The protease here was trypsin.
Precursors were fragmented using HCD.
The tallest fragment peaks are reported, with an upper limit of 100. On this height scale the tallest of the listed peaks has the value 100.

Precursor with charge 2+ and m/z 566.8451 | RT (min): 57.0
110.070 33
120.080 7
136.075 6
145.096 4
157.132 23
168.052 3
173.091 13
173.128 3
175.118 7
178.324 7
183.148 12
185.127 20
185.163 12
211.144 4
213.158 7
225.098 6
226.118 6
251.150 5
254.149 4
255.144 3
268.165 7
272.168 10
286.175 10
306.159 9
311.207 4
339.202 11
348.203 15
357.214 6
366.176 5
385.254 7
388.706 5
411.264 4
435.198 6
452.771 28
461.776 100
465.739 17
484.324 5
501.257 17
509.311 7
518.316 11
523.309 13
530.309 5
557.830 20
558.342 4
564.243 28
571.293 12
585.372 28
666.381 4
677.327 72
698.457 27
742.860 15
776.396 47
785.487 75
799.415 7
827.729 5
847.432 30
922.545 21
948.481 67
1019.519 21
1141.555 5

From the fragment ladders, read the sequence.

The precursor ion (m/z 566.8451, charge 2+) has a neutral mass of 1131.676 Da.

y ladder, read from the C-terminal end, beginning with water plus a proton (19.018):
y1 175.118: +156.100 = R
y3 385.254: +210.136 = a gap consistent with L/I + P
y4 484.324: +99.070 = V
y5 585.372: +101.048 = T
y6 698.457: +113.085 = L/I
y7 785.487: +87.030 = S
y8 922.545: +137.058 = H
The gap from the last y ion to the whole peptide (MH+) is 210.14, which corresponds to a gap consistent with L/I + P

b ladder, read from the N-terminal end, beginning with a proton (1.007):
b2 211.144: +210.137 = a gap consistent with L/I + P
b3 348.203: +137.059 = H

From these steps alone: [210.137]HSLTV[210.136]R. Mass does not tell L from I, so L stands for either.

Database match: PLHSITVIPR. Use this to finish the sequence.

210.137 Da is PL, whose residues add up to 210.137.
210.136 Da is IP, whose residues add up to 210.137.
Whole peptide: calculated 1131.676 Da, measured 1131.676.

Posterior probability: 0.99
Fragment assignments: y8^2 at 461.776; y7 at 785.487; H immonium at 110.070; y8-H2O^2 at 452.771; y5 at 585.372; y6 at 698.457; y8 at 922.545; b3 at 348.203; int VI-CO at 185.163; a2 at 183.148; y9^2 at 518.316; y1 at 175.118; y3 at 385.254; y9-H2O^2 at 509.311; int VI at 213.158; int HS at 225.098; int LH at 251.150; y4 at 484.324; b5-H2O at 530.309; b2 at 211.144; y2-NH3 at 255.144